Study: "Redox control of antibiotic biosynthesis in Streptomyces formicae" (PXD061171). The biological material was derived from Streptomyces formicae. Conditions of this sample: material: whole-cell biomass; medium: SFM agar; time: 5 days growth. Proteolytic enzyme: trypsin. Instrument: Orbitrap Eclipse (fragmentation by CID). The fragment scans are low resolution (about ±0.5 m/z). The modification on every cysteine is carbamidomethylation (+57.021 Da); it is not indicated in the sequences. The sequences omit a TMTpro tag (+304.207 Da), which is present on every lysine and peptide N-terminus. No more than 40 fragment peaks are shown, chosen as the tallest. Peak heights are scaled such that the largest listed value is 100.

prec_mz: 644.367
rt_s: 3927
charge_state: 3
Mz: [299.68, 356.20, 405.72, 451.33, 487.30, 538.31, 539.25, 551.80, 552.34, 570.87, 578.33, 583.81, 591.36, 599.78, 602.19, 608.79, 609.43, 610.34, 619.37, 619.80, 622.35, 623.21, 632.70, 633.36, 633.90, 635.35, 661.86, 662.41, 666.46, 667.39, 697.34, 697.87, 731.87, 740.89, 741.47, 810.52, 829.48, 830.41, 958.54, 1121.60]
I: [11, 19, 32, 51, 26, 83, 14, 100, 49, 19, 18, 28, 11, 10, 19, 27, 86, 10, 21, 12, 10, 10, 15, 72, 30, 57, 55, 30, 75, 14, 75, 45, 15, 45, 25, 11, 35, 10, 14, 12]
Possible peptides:
  GVHLVYEYGASK (99%)
Formula: C77[13C]14H141N17[15N]4O24
Cleavages seen: 9 of 11
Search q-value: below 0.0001
From protein: RelA/SpoT domain protein (KY5_6240, A0A291QI73)
Taxon: Streptomyces formicae
Measured neutral mass: 1930.079 Da
Order not fixed by the main ion series: G1-H3
Peak assignments: 299.68: b3++, 356.20: b4++, 405.72: b5++, 451.33: y1, 487.30: b6++, 538.31: y2, 539.25: y2 isotope, 551.80: b7++, 591.36: y3-H2O, 609.43: y3, 610.34: y3 isotope, 633.36: b8++, 661.86: b9++, 666.46: y4, 697.34: b10++, 731.87: b11-H2O++, 740.89: b11++, 810.52: b5, 829.48: y5, 830.41: y5 isotope, 958.54: y6, 1121.60: y7